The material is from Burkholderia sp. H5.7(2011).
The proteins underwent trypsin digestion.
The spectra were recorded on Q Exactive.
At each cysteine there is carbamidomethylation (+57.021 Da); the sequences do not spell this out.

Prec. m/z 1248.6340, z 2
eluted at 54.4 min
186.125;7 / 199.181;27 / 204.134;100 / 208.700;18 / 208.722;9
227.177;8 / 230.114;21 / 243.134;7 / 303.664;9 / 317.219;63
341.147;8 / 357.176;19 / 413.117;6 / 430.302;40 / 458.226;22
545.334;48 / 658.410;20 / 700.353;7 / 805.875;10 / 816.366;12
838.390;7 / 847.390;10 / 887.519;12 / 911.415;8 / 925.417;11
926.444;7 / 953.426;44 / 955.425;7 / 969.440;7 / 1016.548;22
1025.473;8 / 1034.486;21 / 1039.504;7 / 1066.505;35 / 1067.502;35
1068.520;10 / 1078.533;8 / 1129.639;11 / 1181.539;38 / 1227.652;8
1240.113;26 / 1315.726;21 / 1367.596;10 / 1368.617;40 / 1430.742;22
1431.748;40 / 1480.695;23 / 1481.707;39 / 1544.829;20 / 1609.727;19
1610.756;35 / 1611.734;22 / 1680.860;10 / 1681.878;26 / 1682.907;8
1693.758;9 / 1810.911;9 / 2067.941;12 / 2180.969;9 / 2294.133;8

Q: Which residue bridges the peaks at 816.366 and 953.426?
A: It works out to 137.060, which fits histidine (H) (residue mass 137.059).

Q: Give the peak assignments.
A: 204.13 (y2); 317.22 (y3); 430.30 (y4); 545.33 (y5); 658.41 (y6); 887.52 (y8); 1016.55 (y9); 1129.64 (y10); 1315.73 (y11); 1430.74 (y12); 227.18 (b2); 816.37 (b7); 953.43 (b8); 1066.51 (b9); 1181.54 (b10); 1367.60 (b11); 1480.70 (b12); 1609.73 (b13); 186.13 (y2-H2O); 911.42 (b15-NH3++); 1025.47 (b17-NH3++); 199.18 (a2); 1240.11 (precursor-NH3++); 230.11 (TQ internal); 243.13 (LE internal); 357.18 (QID internal); 458.23 (TQID internal); 1067.50 (b9 isotope); 1481.71 (b12 isotope)

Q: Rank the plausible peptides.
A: ILDDTEEHIDWLETQIDLIGK
Estimated confidence: very high, 99%
Could also be: nothing close